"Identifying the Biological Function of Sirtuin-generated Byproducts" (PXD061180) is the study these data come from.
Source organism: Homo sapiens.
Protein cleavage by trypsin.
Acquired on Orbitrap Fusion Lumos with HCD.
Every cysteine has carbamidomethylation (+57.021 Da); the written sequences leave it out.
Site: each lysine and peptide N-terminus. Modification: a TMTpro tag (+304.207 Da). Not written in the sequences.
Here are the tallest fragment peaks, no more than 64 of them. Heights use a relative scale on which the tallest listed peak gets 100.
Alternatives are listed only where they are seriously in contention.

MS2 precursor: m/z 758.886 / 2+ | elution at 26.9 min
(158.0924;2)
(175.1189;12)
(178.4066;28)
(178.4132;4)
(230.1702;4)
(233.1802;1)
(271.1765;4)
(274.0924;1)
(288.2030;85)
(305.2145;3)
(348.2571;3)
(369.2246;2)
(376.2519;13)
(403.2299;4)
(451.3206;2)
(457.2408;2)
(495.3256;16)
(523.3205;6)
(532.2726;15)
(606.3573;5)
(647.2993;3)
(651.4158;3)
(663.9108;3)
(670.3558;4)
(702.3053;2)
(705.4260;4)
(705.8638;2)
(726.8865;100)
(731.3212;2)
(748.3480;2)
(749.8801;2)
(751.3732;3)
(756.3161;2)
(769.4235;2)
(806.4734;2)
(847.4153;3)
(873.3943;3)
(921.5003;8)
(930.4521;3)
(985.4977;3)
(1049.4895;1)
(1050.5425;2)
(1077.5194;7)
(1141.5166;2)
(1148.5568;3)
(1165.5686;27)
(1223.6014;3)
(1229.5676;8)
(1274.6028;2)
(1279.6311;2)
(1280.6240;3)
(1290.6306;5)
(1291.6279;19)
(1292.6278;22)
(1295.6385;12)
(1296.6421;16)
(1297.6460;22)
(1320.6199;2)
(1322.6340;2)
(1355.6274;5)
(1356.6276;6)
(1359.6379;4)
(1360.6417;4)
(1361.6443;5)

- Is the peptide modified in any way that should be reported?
  Yes, it carries oxidation on M3.

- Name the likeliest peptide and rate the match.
  AFM(+15.99)VTDEDIR
Confidence: 0.99

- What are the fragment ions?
  y1-NH3 (158.09), y1 (175.12), y2-NH3 (271.18), y2 (288.20), tag ion (305.21), a1 (348.26), b1 (376.25), y3 (403.23), a2 (495.33), b2 (523.32), y4 (532.27), b3-CH4SO (606.36), y5 (647.30), b3 (670.36), b4-CH4SO (705.43), precursor-CH4SO²⁺ (726.89), y6-NH3 (731.32), y6 (748.35), precursor-H2O²⁺ (749.88), b4 (769.42), b5-CH4SO (806.47), y7 (847.42), b6-CH4SO (921.50), y8-CH4SO (930.45), b6 (985.50), b7-CH4SO (1050.54), y9-CH4SO (1077.52), y9 (1141.52), b8-CH4SO (1165.57), b8 (1229.57)